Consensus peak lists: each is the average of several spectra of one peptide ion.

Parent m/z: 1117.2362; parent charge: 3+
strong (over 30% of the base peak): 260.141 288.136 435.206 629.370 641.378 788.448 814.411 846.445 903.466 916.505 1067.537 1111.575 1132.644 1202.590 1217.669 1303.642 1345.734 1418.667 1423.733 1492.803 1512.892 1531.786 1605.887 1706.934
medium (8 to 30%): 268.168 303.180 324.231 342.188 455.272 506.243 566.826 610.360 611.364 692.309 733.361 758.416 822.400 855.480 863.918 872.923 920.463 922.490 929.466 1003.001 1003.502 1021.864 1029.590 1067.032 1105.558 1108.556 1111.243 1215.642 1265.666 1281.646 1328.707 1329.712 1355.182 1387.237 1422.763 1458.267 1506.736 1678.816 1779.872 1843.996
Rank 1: TWFAADKTGFHMLHTLFQTSLQFPQIQR (0.99)
PTMs: none
Monoisotopic mass: 3348.6866 Da
Share of listed intensity explained: 58%
Cleavages seen: 17 of 27
Peak assignments: {"260.14": "a2", "288.14": "b2", "303.18": "y2", "435.21": "b3", "506.24": "b4", "641.38": "y5", "692.31": "b6", "788.45": "y6", "822.40": "b14²⁺", "863.92": "b15-H2O²⁺", "872.92": "b15²⁺", "916.51": "y7", "920.46": "b16-H2O²⁺", "929.47": "b16²⁺", "1003.00": "b17²⁺", "1003.50": "b17²⁺ iso1", "1029.59": "y8", "1067.03": "b18²⁺", "1067.54": "b18²⁺ iso1", "1108.56": "b19-H2O²⁺", "1111.24": "p-H2O³⁺", "1111.58": "p-NH3³⁺", "1217.67": "y10", "1265.67": "y21²⁺", "1281.65": "b22²⁺", "1328.71": "y11-NH3", "1329.71": "y22²⁺", "1345.73": "y11", "1355.18": "b23²⁺", "1387.24": "y23²⁺", "1458.27": "y25²⁺", "1492.80": "y12", "1506.74": "b13", "1531.79": "y26²⁺", "1605.89": "y13", "1706.93": "y14", "1844.00": "y15"}

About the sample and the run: Material from Escherichia coli was analysed. The data were collected using HCD fragmentation.